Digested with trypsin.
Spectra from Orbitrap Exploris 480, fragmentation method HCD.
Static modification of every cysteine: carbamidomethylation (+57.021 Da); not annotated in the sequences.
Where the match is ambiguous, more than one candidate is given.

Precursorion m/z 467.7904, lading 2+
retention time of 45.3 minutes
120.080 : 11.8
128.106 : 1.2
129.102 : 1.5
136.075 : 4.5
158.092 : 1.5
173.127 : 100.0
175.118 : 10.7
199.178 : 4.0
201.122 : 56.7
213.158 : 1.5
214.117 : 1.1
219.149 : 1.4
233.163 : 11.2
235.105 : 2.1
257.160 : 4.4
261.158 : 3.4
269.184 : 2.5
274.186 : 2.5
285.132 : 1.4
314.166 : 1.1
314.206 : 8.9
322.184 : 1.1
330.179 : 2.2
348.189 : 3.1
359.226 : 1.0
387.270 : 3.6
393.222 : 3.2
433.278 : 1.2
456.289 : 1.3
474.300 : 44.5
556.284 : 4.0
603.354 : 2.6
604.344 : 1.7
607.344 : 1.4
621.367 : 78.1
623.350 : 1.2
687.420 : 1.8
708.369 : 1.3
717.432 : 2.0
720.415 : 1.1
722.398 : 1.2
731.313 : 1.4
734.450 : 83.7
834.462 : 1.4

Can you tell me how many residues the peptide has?
Number of residues: 8.

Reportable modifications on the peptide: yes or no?
The answer is no.

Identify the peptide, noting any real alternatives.
SLLFSIVR
Confidence: 0.99

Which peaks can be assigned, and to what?
120.080 = imm(F), 158.092 = y1-17, 173.127 = a2, 175.118 = y1, 201.122 = b2, 213.158 = int. IV, 233.163 = int. LF-28, 235.105 = int. FS, 257.160 = y2-17, 261.158 = int. LF, 274.186 = y2, 314.206 = b3, 330.179 = int. LFS-18, 348.189 = int. LFS, 387.270 = y3, 456.289 = y4-18, 474.300 = y4, 603.354 = y5-18, 604.344 = y5-17, 621.367 = y5, 734.450 = y6

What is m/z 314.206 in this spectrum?
It is b3 at m/z 314.206: the first 3 residues (SLL), charge 1+.